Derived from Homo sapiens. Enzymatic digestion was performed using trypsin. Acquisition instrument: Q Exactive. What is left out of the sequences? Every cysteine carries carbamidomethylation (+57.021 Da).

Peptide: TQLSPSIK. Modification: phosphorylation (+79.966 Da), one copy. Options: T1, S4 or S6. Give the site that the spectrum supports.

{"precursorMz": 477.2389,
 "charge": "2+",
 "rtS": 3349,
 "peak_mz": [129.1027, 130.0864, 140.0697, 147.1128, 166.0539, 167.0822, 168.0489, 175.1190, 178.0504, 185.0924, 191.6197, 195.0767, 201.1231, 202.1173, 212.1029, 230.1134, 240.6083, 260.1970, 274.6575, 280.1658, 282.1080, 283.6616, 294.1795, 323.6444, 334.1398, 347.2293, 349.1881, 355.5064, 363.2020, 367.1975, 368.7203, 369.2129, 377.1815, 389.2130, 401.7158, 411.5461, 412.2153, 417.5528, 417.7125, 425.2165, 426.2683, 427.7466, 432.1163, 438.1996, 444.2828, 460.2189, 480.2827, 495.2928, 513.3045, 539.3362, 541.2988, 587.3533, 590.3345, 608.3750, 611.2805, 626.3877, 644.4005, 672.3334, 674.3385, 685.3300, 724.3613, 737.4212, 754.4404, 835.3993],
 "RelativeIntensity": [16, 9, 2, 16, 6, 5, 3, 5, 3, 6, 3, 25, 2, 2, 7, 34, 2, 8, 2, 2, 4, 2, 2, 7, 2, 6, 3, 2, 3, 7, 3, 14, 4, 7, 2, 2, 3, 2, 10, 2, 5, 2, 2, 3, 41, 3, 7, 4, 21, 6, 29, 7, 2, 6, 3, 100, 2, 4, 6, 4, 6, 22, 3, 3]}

Fits S4, not S6: y3 at 347.2293 and y4 at 444.2828. b2 at 230.1134, y5 at 611.2805 and y6 at 724.3613 can be explained by S4 but not by T1. The position is S4, as in TQLS[Phospho]PSIK.

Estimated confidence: near certain, 99%
Peak labels: 129.10 y1-H2O; 130.09 y1-NH3; 147.11 y1; 167.08 PS-H2O internal; 185.09 PS internal; 201.12 SI internal; 202.12 a2; 212.10 b2-H2O; 230.11 b2; 260.20 y2; 347.23 y3; 412.22 b4-H3PO4; 417.71 y7-H2O^2+; 426.27 y4-H2O; 444.28 y4; 513.30 y5-H3PO4; 611.28 y5; 626.39 y6-H3PO4; 724.36 y6; 754.44 y7-H3PO4; 835.40 y7-NH3